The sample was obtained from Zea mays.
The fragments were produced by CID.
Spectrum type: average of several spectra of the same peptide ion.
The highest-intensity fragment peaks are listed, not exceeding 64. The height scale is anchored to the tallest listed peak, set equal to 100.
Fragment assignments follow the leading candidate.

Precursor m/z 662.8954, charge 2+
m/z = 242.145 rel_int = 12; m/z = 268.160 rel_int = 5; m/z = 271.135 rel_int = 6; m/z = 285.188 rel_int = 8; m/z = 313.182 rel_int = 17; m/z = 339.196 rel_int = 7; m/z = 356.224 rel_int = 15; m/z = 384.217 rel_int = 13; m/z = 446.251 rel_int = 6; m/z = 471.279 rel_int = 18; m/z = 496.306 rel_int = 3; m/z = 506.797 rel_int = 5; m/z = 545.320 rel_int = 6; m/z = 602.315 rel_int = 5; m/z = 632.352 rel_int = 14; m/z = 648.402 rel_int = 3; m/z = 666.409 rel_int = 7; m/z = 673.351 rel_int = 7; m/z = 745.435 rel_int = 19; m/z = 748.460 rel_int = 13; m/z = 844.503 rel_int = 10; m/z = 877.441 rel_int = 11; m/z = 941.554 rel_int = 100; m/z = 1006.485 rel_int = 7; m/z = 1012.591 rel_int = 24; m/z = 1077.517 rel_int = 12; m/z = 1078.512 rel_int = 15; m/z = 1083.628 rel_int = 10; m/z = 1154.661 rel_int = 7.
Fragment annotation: [(446.25, "y4"), (545.32, "y5"), (632.35, "y6"), (745.44, "y7"), (844.50, "y8"), (941.55, "y9"), (471.28, "y9^2"), (1012.59, "y10"), (506.80, "y10^2"), (1083.63, "y11"), (1154.66, "y12"), (242.15, "b3"), (313.18, "b4"), (384.22, "b5"), (285.19, "a4"), (356.22, "a5"), (268.16, "internal APV"), (339.20, "internal AAPV"), (496.31, "internal PVISV")]
Peptide: GLAAAPVISVAVEK
Estimated confidence: high
Modifications: none
Molecular formula: C60H105N15O18
Calculated mass: 1323.7762 Da
Explained intensity: 78%
Cleavages seen: 9 of 13